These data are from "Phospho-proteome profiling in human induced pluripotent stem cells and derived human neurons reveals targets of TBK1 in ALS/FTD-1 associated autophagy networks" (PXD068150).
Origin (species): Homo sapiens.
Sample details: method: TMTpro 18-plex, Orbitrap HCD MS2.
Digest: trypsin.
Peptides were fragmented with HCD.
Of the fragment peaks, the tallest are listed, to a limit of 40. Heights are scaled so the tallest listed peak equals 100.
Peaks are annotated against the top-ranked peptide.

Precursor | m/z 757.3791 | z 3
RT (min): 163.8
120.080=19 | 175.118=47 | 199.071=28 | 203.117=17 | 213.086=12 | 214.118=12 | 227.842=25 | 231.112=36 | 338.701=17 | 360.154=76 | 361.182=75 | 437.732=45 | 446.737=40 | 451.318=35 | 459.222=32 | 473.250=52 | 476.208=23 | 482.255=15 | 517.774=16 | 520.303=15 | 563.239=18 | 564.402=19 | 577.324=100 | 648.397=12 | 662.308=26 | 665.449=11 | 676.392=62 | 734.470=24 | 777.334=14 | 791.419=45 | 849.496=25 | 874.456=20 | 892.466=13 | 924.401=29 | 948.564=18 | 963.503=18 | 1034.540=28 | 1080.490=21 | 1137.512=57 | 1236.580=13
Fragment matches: 577.324 b4, 361.182 y3, 676.392 b5, 1137.512 y11, 175.118 y1, 791.419 b6, 924.401 y8, 1034.540 b9, 662.308 y6, 476.208 y4, 1080.490 y10, 874.456 b7-H2O, 120.080 F immonium, 563.239 y5, 963.503 b8, 520.303 b3, 777.334 y7, 1236.580 y12, 892.466 b7, 214.118 internal GGV, 648.397 a5
Proposed peptides:
1. [TMTpro]-GTGGVDTAAVGGVFDVSN[Deamidated]ADR - 0.99
Monoisotopic mass: 2269.1147 Da | Precursor mass error: +0.3 ppm | Cleavages seen: 16 of 20 | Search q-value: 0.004 | Protein: Creatine kinase B-type (CKB, P12277) | Organism: Homo sapiens | Measured neutral mass: 2269.115 Da | Order not fixed by the main ion series: G1-G3, G12-V13, A19-D20